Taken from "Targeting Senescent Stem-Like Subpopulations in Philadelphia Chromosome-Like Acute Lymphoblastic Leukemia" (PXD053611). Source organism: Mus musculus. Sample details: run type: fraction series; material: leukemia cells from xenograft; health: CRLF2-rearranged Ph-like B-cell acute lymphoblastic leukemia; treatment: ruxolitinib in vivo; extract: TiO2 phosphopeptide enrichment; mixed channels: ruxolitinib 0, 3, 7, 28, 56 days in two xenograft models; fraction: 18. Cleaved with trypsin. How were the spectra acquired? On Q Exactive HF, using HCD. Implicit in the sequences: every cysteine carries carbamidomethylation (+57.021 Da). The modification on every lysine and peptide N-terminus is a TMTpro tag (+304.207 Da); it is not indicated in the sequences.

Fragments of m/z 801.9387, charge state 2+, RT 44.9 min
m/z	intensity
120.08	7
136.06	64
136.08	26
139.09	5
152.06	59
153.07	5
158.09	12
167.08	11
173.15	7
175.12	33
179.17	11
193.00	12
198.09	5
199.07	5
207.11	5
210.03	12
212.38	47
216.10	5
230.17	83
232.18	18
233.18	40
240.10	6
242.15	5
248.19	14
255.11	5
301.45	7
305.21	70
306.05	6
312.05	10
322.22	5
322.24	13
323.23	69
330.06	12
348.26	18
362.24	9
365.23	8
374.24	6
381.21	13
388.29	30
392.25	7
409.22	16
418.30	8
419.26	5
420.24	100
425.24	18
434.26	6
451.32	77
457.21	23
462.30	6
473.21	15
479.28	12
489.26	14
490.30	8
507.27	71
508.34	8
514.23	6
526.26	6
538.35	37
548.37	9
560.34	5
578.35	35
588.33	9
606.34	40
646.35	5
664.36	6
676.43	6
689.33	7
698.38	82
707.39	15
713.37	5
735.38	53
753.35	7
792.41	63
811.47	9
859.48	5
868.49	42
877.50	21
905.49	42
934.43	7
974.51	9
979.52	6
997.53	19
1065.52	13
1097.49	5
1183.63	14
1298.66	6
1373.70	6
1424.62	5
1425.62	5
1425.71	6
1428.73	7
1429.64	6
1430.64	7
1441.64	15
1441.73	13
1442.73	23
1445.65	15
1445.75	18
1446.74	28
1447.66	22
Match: DSVEGICSK
Reliability: 99%
Mods: only the fixed ones
Monoisotopic mass: 1601.8580 Da
Matched intensity: 44%
Cleavages seen: 8 of 8
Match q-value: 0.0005
Source protein: mRNA (2'-O-methyladenosine-N(6)-)-methyltransferase (Pcif1, P59114)
Observed mass: 1601.863 Da
Annotated peaks: 451.32 (y(1)), 538.35 (y(2)), 698.38 (y(3)), 811.47 (y(4)), 868.49 (y(5)), 997.53 (y(6)), 1183.63 (y(8)), 420.24 (b(1)), 507.27 (b(2)), 606.34 (b(3)), 735.38 (b(4)), 792.41 (b(5)), 905.49 (b(6)), 1065.52 (b(7)), 979.52 (y(6)-H2O), 489.26 (b(2)-H2O), 588.33 (b(3)-H2O), 392.25 (a(1)), 479.28 (a(2)), 578.35 (a(3)), 707.39 (a(4)), 877.50 (a(6)), 305.21 (cleaved tag)